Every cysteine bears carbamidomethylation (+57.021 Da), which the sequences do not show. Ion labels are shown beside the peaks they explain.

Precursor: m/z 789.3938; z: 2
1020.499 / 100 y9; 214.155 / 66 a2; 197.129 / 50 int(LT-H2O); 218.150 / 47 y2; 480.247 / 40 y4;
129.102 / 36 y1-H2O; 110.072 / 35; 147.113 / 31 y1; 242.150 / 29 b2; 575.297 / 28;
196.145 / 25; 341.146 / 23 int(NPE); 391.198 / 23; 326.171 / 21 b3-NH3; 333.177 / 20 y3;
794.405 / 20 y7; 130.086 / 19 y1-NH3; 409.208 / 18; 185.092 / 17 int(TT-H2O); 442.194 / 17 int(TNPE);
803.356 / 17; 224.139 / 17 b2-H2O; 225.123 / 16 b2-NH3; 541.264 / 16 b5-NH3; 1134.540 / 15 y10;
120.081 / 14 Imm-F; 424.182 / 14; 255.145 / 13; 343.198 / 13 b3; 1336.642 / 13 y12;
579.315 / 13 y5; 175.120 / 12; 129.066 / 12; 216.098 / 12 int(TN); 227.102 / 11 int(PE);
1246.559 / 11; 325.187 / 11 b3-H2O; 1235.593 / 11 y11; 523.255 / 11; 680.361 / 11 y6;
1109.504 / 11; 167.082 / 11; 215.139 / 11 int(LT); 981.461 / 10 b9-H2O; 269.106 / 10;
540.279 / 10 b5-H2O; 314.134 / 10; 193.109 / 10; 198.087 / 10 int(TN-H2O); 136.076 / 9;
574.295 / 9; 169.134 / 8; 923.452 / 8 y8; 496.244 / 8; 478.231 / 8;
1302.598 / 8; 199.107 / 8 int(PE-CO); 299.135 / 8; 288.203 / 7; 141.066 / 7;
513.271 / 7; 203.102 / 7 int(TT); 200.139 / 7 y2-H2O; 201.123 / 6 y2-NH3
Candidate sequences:
1. QLTTNPENTVFDAK [99%]
Formula: C68H108N18O25 | Calculated monoisotopic mass: 1576.7733 Da | Intensity explained: 69% | Termini: one end was not made by the enzyme | Residues whose order the peaks leave open: Q1-L2

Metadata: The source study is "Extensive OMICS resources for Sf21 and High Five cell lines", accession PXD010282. The study's record names Spodoptera frugiperda and Trichoplusia ni. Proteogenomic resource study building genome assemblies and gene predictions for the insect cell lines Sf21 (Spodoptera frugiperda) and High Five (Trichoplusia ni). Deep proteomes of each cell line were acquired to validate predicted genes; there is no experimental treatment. Recorded for this sample: strain: Sf21; material: cells; extract: tryptic peptides, high pH reversed-phase prefractionated; method: MaxQuant Andromeda peak list, HCD FTMS. The digesting enzyme was trypsin. Multiply charged fragments may be listed at their singly charged m/z, since the data were charge-deconvoluted.